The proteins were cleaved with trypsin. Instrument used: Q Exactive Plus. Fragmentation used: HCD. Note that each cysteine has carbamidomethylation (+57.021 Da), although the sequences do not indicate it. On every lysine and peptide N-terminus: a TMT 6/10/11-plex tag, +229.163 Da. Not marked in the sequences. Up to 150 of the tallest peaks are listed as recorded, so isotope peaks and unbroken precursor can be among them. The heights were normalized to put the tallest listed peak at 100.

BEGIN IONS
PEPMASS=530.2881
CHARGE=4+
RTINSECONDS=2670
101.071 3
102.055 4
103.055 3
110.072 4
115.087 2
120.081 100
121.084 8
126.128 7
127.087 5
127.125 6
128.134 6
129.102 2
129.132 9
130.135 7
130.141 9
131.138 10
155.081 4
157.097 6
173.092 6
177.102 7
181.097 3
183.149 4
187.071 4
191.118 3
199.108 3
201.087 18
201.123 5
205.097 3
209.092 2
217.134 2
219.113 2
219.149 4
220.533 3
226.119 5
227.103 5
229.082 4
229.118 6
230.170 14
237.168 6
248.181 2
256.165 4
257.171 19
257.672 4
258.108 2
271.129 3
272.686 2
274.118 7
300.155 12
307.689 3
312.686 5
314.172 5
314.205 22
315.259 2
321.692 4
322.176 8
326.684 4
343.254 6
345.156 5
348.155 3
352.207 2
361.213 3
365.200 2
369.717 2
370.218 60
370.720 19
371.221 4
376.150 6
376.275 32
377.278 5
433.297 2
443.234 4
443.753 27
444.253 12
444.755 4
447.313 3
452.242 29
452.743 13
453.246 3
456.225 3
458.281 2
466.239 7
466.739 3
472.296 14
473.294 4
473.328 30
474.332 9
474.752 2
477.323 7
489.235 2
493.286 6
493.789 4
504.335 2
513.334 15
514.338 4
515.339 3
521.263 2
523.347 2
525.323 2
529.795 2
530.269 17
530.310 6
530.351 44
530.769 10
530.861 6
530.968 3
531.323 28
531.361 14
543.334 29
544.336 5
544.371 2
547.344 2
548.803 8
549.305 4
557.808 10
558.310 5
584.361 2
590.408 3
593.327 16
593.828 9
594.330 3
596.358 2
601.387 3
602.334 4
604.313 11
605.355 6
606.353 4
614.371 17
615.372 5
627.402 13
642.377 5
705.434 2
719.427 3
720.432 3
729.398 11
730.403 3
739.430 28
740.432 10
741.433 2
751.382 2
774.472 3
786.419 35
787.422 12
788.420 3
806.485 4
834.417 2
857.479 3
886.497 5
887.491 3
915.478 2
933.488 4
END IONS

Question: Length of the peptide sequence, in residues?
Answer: Number of residues: 15.

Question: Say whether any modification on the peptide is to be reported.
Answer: The answer is no.

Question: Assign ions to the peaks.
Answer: immonium E = 102.055 | immonium H = 110.072 | immonium F = 120.081 | immonium F iso1 = 121.084 | tag reporter = 126.128 | tag reporter = 127.125 | tag reporter = 128.134 | tag reporter = 129.132 | tag reporter = 130.135 | tag reporter = 130.141 | tag reporter = 131.138 | internal EA-CO = 173.092 | internal GF-CO = 177.102 | internal AD = 187.071 | internal FA-CO = 191.118 | internal PE-CO = 199.108 | internal EA = 201.087 | internal EV-CO = 201.123 | internal GF = 205.097 | internal PE-H2O = 209.092 | internal FA = 219.113 | internal PE = 227.103 | internal EV = 229.118 | intact tag = 230.170 | y2 2+ = 257.171 | y2 2+ iso1 = 257.672 | internal AAD = 258.108 | internal AEV = 300.155 | y3-H2O 2+ = 312.686 | a1 = 315.259 | y3 2+ = 321.692 | b1 = 343.254 | internal FAE = 348.155 | y4-H2O 2+ = 361.213 | y4 2+ = 370.218 | y4 2+ iso1 = 370.720 | y4 2+ iso2 = 371.221 | y1 = 376.275 | y1 iso1 = 377.278 | y5 2+ = 443.753 | y5 2+ iso1 = 444.253 | y5 2+ iso2 = 444.755 | b2 = 472.296 | y6 2+ = 493.286 | y6 2+ iso1 = 493.789 | y2 = 513.334 | y2 iso1 = 514.338 | b3-H2O = 525.323 | b3 = 543.334 | b3 iso1 = 544.336 | y7-H2O 2+ = 548.803 | y7-H2O 2+ iso1 = 549.305 | y7 2+ = 557.808 | y7 2+ iso1 = 558.310 | y8 2+ = 593.327 | y8 2+ iso1 = 593.828 | y8 2+ iso2 = 594.330 | b4-H2O = 596.358 | b4 = 614.371 | b4 iso1 = 615.372 | y3 = 642.377 | b5 = 729.398 | b5 iso1 = 730.403 | y4 = 739.430 | y4 iso1 = 740.432 | y4 iso2 = 741.433 | b6 = 786.419 | b6 iso1 = 787.422 | b6 iso2 = 788.420 | y5 = 886.497 | b7-H2O = 915.478 | b7 = 933.488

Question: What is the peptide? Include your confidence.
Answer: {"IEAADGFAEVFPEHK": "99%"}

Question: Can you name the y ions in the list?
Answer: y1, y2, y3, y4, y5, y6, y7 and y8.

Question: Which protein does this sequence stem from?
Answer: Plasma-membrane proton-efflux P-type ATPase (E8L03_08600, A0ABX6NEG7), residues 529 to 543 (other genes whose proteins hold it: 1).

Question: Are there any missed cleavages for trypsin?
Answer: There are none.